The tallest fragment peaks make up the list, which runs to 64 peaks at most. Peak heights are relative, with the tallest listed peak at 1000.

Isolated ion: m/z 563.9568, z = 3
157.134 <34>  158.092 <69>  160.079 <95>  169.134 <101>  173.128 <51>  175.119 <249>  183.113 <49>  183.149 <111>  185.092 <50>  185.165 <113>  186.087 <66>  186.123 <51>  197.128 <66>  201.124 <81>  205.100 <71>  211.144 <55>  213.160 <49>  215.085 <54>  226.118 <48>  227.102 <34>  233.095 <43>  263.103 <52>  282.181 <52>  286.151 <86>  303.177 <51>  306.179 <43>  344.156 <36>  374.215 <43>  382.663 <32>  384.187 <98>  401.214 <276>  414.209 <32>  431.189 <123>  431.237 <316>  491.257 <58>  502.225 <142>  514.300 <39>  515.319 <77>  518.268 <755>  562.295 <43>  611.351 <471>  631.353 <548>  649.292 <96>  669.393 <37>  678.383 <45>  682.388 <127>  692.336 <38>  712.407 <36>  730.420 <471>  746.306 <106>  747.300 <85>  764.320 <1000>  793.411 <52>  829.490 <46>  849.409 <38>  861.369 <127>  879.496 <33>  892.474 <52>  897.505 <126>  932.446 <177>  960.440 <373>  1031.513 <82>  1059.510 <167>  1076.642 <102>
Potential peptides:
1. RESEFDPVVISGAGAR 99%
PTMs: none | Mass error: +0.2 ppm | Explained intensity: 70% | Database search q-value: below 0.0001 | Residues the ladder does not order: R1-E2, S3-E4, G14-A15
Peak assignments: {"158.092": "y1-17", "169.134": "int(PV-28)", "173.128": "int(IS-28)", "175.119": "y1", "183.113": "int(IS-18)", "185.165": "int(VI-28)", "186.087": "int(GAG)", "197.128": "int(PV)", "201.124": "int(IS)", "213.160": "int(VI)", "263.103": "int(FD)", "286.151": "b2", "303.177": "y3", "374.215": "y4", "382.663": "b6(2+)", "414.209": "y5-17", "431.189": "b7(2+)", "431.237": "y5", "502.225": "b4", "518.268": "y6", "631.353": "y7", "649.292": "b5", "712.407": "y8-18", "730.420": "y8", "746.306": "b6-18", "747.300": "b6-17", "764.320": "b6", "829.490": "y9", "861.369": "b7", "932.446": "a8", "960.440": "b8", "1031.513": "a9", "1059.510": "b9"}
Probable second peptide in the scan: LDTTGKPIAIAPIPER/3 at m/z 564.66, with y3 401.214, y4 514.300, y5 611.351, y6 682.388, b9 897.505, y10 1076.642

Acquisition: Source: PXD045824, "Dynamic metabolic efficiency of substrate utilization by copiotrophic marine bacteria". Organisms in this study: Alteromonas macleodii and Ruegeria pomeroyi DSS-3. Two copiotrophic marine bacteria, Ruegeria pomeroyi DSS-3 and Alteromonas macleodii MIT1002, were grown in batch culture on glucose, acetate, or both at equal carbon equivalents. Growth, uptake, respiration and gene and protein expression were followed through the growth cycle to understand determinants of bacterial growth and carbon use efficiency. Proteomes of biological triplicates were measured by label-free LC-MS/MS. Conditions of this sample: strain: DSS-3; material: cells; medium: glucose + acetate. The digesting enzyme was trypsin. MS/MS acquired on Orbitrap Fusion.